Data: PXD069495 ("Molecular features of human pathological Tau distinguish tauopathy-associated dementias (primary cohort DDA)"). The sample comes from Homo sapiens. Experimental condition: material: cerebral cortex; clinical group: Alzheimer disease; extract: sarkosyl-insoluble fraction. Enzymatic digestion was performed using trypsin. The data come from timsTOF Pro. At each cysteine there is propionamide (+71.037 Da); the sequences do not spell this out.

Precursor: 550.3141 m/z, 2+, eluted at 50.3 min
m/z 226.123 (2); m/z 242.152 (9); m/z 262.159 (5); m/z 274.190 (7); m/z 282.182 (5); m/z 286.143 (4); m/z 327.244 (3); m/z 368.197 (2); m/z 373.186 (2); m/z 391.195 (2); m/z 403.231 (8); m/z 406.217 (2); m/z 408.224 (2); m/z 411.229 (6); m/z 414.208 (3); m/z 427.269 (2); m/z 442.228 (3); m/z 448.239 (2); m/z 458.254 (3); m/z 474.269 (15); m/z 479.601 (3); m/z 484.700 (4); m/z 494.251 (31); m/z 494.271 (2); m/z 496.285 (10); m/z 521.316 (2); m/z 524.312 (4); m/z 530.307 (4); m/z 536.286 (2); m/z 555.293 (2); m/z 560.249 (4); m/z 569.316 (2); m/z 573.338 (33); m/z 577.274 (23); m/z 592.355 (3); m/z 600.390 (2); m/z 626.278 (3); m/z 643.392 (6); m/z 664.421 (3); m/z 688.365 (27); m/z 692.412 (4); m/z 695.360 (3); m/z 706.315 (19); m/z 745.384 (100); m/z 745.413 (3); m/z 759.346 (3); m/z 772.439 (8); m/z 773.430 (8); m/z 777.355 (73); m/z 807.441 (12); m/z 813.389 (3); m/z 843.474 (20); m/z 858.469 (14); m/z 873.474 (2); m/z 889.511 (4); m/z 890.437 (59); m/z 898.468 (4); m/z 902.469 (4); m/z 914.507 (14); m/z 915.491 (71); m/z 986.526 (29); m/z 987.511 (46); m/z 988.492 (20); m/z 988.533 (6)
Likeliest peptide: LAGLGDVAEVR
Assignment confidence: 99%
Other contenders: -
Modified residues: none | Mass error: +9.4 ppm | Matched intensity: 41% | Cleavages seen: 9 of 10 | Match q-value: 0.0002 | Organism: Homo sapiens | Termini: one end was not made by the enzyme | Order not shown by the fragments: V10-R11
Fragment annotation: 274.190 y2; 403.231 y3; 474.269 y4; 573.338 y5; 688.365 y6; 745.384 y7; 858.469 y8; 915.491 y9; 458.254 y9^2; 986.526 y10; 242.152 b3; 898.468 y9-17; 286.143 internal LGD